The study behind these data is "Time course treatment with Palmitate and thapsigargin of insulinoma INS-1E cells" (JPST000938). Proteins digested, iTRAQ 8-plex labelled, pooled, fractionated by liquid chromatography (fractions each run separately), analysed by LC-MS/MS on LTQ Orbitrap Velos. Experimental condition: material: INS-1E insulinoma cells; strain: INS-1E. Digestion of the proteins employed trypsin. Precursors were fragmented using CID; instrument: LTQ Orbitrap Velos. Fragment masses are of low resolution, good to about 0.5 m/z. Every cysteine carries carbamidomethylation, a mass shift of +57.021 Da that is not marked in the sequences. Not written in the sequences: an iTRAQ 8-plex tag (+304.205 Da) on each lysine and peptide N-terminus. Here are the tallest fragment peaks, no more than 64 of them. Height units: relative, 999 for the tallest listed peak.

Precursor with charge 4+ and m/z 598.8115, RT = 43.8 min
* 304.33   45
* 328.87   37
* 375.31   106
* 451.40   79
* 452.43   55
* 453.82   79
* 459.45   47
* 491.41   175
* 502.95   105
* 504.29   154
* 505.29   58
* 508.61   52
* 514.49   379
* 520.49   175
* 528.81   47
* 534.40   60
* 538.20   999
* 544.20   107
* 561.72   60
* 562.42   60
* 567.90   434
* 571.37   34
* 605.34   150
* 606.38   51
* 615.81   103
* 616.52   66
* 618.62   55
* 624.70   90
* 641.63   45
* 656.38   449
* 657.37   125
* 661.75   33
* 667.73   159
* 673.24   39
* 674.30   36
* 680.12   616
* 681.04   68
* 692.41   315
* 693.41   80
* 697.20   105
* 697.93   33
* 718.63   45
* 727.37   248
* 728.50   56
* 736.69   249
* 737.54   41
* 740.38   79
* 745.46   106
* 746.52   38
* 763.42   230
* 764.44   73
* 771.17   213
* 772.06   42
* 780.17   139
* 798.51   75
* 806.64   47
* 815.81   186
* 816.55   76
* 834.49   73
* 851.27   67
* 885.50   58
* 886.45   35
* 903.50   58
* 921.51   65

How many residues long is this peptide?
The peptide is 19 residues long.

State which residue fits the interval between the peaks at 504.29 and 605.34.
Measured gap 101.05 versus residue mass 101.05: a match to threonine (T).

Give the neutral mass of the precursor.
The calculation (m/z − 1.00728) × 4 returns 2391.217 Da.

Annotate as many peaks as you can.
* 304.33 = y2
* 375.31 = y3
* 502.95 = b6++
* 504.29 = y4
* 505.29 = y4 isotope
* 605.34 = y5
* 606.38 = y5 isotope
* 615.81 = b8++
* 680.12 = b9++
* 692.41 = y6
* 693.41 = y6 isotope
* 736.69 = b10++
* 745.46 = y7-H2O
* 746.52 = y7-H2O isotope
* 763.42 = y7
* 764.44 = y7 isotope
* 771.17 = b11-H2O++
* 780.17 = b11++
* 815.81 = b12++
* 834.49 = y8
* 903.50 = y9-H2O
* 921.51 = y9

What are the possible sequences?
DRVEISPEQLSAASTEAER
Reliability: 99%